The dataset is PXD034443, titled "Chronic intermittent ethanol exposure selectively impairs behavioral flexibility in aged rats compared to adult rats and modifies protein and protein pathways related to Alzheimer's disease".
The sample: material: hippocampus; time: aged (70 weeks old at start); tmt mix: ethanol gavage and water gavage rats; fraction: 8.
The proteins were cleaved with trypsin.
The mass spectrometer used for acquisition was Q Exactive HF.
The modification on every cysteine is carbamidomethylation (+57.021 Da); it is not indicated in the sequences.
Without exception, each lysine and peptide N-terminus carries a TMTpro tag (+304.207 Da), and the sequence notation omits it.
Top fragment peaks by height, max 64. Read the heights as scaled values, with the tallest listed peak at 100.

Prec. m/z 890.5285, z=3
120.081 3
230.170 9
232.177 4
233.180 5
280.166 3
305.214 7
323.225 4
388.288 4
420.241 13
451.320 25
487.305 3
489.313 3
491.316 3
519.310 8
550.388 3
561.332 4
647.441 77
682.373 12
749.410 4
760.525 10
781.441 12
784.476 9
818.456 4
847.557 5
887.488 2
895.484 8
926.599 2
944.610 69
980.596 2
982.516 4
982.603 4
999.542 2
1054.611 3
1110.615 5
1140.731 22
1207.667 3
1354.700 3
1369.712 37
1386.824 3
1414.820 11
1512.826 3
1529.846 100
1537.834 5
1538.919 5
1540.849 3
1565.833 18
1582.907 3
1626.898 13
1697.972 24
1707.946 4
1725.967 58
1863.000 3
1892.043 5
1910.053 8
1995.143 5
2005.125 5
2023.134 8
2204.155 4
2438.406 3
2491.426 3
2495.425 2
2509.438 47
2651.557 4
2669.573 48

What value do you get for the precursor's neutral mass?
Result 2668.564 Da; calc: (m/z − 1.00728) × 3.

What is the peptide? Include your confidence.
DVYVNSKDPVPSLPVK (prob. 99%)

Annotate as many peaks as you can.
305.214 [intact tag]; 420.241 [b1]; 451.320 [y1]; 491.316 [a2]; 519.310 [b2]; 550.388 [y2]; 647.441 [y3]; 682.373 [b3]; 749.410 [internal NSKD]; 760.525 [y4]; 781.441 [b4]; 847.557 [y5]; 895.484 [b5]; 926.599 [y6-H2O]; 944.610 [y6]; 982.516 [b6]; 1140.731 [y8]; 1386.824 [a7]; 1414.820 [b7]; 1512.826 [b8-NH3]; 1529.846 [b8]; 1626.898 [b9]; 1697.972 [a10]; 1707.946 [b10-H2O]; 1725.967 [b10]; 1892.043 [b12-H2O]; 1910.053 [b12]; 1995.143 [a13]; 2005.125 [b13-H2O]; 2023.134 [b13]; 2669.573 [p]